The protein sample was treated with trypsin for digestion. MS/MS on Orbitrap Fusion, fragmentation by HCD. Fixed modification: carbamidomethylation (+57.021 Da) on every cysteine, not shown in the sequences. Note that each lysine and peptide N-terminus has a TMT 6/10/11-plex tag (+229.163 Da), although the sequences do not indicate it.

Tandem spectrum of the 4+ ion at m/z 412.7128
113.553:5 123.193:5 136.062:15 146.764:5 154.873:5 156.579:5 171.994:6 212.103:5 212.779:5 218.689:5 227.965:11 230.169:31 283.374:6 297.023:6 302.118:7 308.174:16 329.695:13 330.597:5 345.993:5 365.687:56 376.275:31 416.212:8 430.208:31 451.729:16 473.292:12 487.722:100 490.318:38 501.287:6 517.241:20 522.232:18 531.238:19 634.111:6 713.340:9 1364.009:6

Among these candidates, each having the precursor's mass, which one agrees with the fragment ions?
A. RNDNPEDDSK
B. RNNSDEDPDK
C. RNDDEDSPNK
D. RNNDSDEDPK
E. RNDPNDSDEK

RNDDEDSPNK, labeled C.

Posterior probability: 99%
Interpreted peaks:
internal PN	212.103
whole tag	230.169
b3++	308.174
b4++	365.687
y1+	376.275
b5++	430.208
y2-NH3+	473.292
b6++	487.722
y2+	490.318
b7-H2O++	522.232
b7++	531.238
b4-NH3+	713.340